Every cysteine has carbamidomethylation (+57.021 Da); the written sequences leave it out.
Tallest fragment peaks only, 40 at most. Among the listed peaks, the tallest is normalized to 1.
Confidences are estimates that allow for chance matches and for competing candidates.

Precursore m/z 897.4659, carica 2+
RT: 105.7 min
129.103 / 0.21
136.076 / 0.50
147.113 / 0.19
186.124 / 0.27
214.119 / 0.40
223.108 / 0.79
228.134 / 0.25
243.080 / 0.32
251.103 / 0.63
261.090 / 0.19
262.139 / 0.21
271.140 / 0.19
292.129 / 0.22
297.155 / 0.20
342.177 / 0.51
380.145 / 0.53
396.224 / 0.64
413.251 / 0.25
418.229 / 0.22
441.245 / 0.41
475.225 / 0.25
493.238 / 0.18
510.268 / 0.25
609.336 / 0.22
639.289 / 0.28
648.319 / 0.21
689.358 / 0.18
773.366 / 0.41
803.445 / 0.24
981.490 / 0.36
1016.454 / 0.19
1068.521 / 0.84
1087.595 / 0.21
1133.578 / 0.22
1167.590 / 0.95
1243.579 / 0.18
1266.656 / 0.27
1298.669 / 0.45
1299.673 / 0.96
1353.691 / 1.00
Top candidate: AGVNVSVVSGYLTEEAAK
Conf.: 0.99
Modified residues: none
Chemical formula: C78H128N20O28
Theoretical neutral mass: 1792.9207 Da
Explained intensity: 50%
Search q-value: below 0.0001
From protein: Oxygen-dependent coproporphyrinogen-III oxidase, mitochondrial (cpox, A0A8P4G6V9)
Residues: 213-230
Explained peaks:
y1 147.11
y4 418.23
y6 648.32
y9 981.49
y10 1068.52
y11 1167.59
y12 1266.66
y13 1353.69
b3 228.13
b4 342.18
b5 441.25
y1-H2O 129.10
b6-H2O 510.27
b7-H2O 609.34
a5 413.25
int(VN-CO) 186.12
int(VN) 214.12
int(GVN) 271.14
immonium Y 136.08

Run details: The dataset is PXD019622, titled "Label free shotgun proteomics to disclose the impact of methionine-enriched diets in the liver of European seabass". Sample origin: Dicentrarchus labrax. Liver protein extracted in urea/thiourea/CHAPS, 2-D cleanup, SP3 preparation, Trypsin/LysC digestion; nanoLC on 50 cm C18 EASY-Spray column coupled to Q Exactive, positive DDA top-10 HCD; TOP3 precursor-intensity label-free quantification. The sample was digested using trypsin. Mass spectrometer: Q Exactive.